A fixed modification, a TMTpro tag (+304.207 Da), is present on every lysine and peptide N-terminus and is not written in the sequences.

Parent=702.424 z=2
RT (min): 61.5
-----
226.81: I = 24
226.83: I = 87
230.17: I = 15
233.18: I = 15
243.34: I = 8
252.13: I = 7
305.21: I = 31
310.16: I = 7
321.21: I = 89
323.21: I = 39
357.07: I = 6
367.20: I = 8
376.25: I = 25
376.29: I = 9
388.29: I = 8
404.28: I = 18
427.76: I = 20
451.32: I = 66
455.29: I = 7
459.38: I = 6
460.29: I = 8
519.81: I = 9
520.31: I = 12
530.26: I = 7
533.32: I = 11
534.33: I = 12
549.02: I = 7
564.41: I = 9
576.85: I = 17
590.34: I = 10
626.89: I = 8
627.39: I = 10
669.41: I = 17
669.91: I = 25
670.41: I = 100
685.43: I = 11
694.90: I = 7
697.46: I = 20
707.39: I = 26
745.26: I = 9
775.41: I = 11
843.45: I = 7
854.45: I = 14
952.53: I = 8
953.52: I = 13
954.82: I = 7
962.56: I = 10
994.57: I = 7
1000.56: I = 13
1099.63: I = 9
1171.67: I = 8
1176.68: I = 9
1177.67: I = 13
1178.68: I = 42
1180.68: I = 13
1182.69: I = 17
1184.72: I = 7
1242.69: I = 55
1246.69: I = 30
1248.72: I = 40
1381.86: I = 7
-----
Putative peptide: VSTDFVK
Confidence: 0.85
Alternatives: anything else - 0.15
Mods: only the fixed ones | Molecular formula: C52[13C]14H108N10[15N]4O18 | Monoisotopic mass: 1402.8317 Da | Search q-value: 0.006 | From protein: ABC transporter substrate-binding protein (Bd1982, Q6MLM5) | Location: 105-111 | Species: Bdellovibrio bacteriovorus | Order not shown by the fragments: S2-D4
Ions assigned:
-----
226.81: I = 24 [?]
226.83: I = 87 [?]
230.17: I = 15 [?]
233.18: I = 15 [?]
243.34: I = 8 [?]
252.13: I = 7 [?]
305.21: I = 31 [whole tag]
310.16: I = 7 [?]
321.21: I = 89 [?]
323.21: I = 39 [?]
357.07: I = 6 [?]
367.20: I = 8 [?]
376.25: I = 25 [?]
376.29: I = 9 [a1]
388.29: I = 8 [?]
404.28: I = 18 [b1]
427.76: I = 20 [?]
451.32: I = 66 [y1]
455.29: I = 7 [?]
459.38: I = 6 [?]
460.29: I = 8 [?]
519.81: I = 9 [?]
520.31: I = 12 [?]
530.26: I = 7 [?]
533.32: I = 11 [?]
534.33: I = 12 [?]
549.02: I = 7 [?]
564.41: I = 9 [?]
576.85: I = 17 [?]
590.34: I = 10 [?]
626.89: I = 8 [?]
627.39: I = 10 [?]
669.41: I = 17 [?]
669.91: I = 25 [?]
670.41: I = 100 [?]
685.43: I = 11 [?]
694.90: I = 7 [?]
697.46: I = 20 [y3]
707.39: I = 26 [b4]
745.26: I = 9 [?]
775.41: I = 11 [?]
843.45: I = 7 [?]
854.45: I = 14 [b5]
952.53: I = 8 [?]
953.52: I = 13 [b6]
954.82: I = 7 [?]
962.56: I = 10 [?]
994.57: I = 7 [?]
1000.56: I = 13 [y6]
1099.63: I = 9 [?]
1171.67: I = 8 [?]
1176.68: I = 9 [?]
1177.67: I = 13 [?]
1178.68: I = 42 [?]
1180.68: I = 13 [?]
1182.69: I = 17 [?]
1184.72: I = 7 [?]
1242.69: I = 55 [?]
1246.69: I = 30 [?]
1248.72: I = 40 [?]
1381.86: I = 7 [?]
-----

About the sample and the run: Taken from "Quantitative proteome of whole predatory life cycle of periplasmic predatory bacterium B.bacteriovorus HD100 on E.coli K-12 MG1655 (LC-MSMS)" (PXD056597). The sample was prepared from Bdellovibrio bacteriovorus HD100. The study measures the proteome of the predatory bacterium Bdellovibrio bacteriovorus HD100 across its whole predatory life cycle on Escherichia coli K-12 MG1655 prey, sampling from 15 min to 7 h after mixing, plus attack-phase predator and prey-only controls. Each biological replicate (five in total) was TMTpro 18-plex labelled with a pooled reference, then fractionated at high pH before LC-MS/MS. Experimental condition: strain: HD100 and K-12 MG1655; material: cell pellet; genotype: wild type; medium: Ca/HEPES buffer. Proteins were cut into peptides with trypsin. Instrument: Orbitrap Fusion Lumos.